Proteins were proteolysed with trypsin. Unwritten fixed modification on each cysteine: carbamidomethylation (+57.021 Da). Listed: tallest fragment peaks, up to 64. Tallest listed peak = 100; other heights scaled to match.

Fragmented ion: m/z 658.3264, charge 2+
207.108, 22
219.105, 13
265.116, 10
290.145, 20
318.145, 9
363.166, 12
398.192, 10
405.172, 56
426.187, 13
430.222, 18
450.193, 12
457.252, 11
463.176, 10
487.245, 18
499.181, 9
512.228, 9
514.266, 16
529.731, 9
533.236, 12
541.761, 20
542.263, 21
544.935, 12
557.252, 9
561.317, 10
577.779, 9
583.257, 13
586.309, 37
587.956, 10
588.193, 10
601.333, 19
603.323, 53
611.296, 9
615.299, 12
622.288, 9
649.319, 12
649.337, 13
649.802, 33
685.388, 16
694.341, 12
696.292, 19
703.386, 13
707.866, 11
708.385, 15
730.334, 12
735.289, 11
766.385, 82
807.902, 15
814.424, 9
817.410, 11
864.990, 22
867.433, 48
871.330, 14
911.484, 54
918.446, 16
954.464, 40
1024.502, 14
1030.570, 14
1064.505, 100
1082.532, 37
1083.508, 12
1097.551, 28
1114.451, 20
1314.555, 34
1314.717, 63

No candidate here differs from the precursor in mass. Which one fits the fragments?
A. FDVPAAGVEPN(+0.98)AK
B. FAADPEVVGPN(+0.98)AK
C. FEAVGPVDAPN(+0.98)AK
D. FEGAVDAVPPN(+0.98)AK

B fits best. Matched ions (b and y): 1 for A, 10 for B, 1 for C and 3 for D.

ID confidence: 90%
Annotated peaks: y4 at 430.222, y5 at 487.245, y6 at 586.309, y7 at 685.388, y8 at 814.424, y9 at 911.484, y11 at 1097.551, b3 at 290.145, b4 at 405.172, b7 at 730.334, precursor-18^2 at 649.319, precursor-17^2 at 649.802